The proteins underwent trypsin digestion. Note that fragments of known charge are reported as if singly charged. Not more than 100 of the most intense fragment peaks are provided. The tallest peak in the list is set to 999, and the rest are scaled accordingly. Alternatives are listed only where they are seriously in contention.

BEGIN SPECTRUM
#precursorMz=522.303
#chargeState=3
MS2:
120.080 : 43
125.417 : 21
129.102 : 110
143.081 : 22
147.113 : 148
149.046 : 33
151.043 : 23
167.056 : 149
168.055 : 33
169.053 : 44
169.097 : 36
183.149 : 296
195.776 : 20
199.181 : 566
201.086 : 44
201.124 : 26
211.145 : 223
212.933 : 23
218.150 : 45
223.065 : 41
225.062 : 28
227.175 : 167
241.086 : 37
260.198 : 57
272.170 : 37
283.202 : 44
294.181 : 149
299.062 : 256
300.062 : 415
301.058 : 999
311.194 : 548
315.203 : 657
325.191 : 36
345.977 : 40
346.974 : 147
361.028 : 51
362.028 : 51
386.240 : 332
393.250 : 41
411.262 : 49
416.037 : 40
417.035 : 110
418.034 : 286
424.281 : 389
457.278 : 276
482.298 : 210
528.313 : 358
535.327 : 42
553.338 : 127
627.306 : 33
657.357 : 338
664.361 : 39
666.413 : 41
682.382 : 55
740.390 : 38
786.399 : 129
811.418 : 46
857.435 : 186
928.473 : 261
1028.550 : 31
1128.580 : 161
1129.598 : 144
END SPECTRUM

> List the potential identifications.
IIPITVAAEEAAAPAK
Match probability: 99%

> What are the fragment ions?
m/z 129.102: y(1)-H2O
m/z 147.113: y(1)
m/z 199.181: a(2)
m/z 201.124: y(2)-NH3
m/z 218.150: y(2)
m/z 227.175: b(2)
m/z 315.203: y(3)
m/z 386.240: y(4)
m/z 411.262: int. PITV
m/z 457.278: y(5)
m/z 482.298: int. PITVA
m/z 528.313: y(6)
m/z 553.338: int. PITVAA
m/z 657.357: y(7)
m/z 786.399: y(8)
m/z 857.435: y(9)
m/z 928.473: y(10)
m/z 1128.580: y(12)